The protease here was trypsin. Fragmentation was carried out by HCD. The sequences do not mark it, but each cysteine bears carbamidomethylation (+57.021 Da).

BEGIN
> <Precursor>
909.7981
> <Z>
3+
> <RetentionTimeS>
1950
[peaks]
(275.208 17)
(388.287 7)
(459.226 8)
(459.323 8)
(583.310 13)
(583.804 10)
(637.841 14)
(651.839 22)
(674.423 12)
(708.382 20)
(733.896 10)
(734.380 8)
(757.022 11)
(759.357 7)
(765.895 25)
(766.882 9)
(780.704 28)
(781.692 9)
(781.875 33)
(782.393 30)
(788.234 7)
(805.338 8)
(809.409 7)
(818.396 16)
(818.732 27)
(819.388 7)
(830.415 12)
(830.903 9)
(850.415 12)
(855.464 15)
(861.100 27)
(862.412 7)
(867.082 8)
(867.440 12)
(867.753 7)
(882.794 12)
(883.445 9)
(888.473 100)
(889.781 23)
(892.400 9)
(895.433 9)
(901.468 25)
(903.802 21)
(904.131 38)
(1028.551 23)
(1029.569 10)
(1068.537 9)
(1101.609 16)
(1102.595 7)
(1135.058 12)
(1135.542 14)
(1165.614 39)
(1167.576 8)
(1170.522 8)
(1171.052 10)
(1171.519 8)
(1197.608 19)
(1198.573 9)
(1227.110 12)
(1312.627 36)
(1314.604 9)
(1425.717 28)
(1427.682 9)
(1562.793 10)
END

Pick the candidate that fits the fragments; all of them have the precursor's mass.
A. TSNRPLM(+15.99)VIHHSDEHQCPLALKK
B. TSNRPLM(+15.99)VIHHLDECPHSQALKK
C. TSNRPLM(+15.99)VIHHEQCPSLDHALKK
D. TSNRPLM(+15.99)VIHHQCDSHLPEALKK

Answer: B
b and y ions that find a matching peak: 12 for A, 18 for B, 12 for C and 12 for D.

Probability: 99%
Peak annotations:
275.208: y2
388.287: y3
459.323: y4
674.423: y6
1197.608: y10
1312.627: y11
1425.717: y12
1562.793: y13
850.415: y14²⁺
459.226: b4
1028.551: b9
1165.614: b10
583.310: b10²⁺
651.839: b11²⁺
708.382: b12²⁺
765.895: b13²⁺
830.415: b14²⁺
1227.110: b21²⁺
1101.609: b10-CH4SO
903.802: prec-H2O³⁺
904.131: prec-NH3³⁺